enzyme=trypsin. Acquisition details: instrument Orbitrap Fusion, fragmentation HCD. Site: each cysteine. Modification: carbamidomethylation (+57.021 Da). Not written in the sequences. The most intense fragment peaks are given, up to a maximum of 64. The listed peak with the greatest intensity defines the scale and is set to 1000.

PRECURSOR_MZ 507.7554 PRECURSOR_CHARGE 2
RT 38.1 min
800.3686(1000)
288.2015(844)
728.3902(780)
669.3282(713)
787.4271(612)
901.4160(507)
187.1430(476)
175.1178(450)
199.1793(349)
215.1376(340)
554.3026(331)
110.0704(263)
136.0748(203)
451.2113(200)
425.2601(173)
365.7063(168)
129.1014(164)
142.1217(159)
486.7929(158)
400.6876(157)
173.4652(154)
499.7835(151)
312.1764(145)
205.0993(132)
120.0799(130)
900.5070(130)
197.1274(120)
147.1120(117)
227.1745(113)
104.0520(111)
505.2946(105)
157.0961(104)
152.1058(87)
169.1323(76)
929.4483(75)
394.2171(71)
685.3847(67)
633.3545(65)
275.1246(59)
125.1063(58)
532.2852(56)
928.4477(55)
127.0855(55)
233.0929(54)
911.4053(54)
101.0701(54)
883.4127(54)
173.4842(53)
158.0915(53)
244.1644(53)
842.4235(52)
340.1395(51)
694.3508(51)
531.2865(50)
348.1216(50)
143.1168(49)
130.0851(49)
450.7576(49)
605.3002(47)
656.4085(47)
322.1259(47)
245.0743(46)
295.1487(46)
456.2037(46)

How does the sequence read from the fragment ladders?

Precursor neutral mass is 1013.496 Da (m/z 507.7554, charge state 2+).

y series, C-terminal residue first, counted from water plus a proton (19.018):
y1 175.1178: +156.1000 = R
y2 312.1764: +137.0586 = H
y3 425.2601: +113.0837 = L/I
y4 554.3026: +129.0425 = E
y5 669.3282: +115.0256 = D
y6 800.3686: +131.0404 = M
y7 901.4160: +101.0474 = T
The gap from the last y ion to the whole peptide (MH+) is 113.09, which corresponds to L/I

LTMDELHR, calculated mass 1013.496 Da, is the peptide that was matched. Note that the steps do not separate L from I.

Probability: 99%
Explained peaks: {"104.0520": "Imm-M", "110.0704": "Imm-H", "158.0915": "y1-NH3", "175.1178": "y1", "187.1430": "a2", "197.1274": "b2-H2O", "205.0993": "TM-CO internal", "215.1376": "b2", "233.0929": "TM internal", "245.0743": "DE internal", "295.1487": "y2-NH3", "312.1764": "y2", "348.1216": "TMD internal", "400.6876": "y6^2+", "425.2601": "y3", "451.2113": "y7^2+", "554.3026": "y4", "669.3282": "y5", "800.3686": "y6", "883.4127": "y7-H2O", "901.4160": "y7"}
Apparently also in the isolation window: ILGPQGSTIK (2+, m/z 507.30): y1 147.1120, b2 227.1745, y5 505.2946, y6 633.3545, y8 787.4271, y9 900.5070